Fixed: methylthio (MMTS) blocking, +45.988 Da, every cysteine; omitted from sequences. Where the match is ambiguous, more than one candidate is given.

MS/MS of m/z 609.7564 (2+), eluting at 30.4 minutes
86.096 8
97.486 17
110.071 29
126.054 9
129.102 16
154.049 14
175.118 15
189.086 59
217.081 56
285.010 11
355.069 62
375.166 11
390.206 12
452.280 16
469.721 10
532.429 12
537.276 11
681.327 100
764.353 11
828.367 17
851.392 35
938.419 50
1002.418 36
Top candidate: SESSM[Oxidation]GSFSQR (secure)
Elemental formula: C47H75N15O21S
Theoretical neutral mass: 1217.4983 Da
Precursor mass error: -0.0 ppm
Matched intensity: 55%
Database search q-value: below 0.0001
Organism: Saccharomyces cerevisiae
Measured neutral mass: 1217.498 Da
Residues the ladder does not order: S1-E2, G6-S7, S9-Q10
Marked peaks: 175.12 -> y1; 189.09 -> a2; 217.08 -> b2; 390.21 -> y3; 537.28 -> y4; 681.33 -> y6; 828.37 -> y7; 851.39 -> y8-CH4SO; 1002.42 -> y9

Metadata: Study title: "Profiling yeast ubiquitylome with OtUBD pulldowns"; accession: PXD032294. Species: Saccharomyces cerevisiae. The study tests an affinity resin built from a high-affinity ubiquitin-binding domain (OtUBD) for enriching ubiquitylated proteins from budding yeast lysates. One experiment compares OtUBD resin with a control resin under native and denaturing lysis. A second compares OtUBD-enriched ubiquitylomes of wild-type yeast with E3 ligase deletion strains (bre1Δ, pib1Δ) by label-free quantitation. Recorded for this sample: material: whole cell lysate, affinity pulldown eluate; medium: YPD; time: mid-exponential phase. The protease here was trypsin. Acquisition instrument: Q Exactive.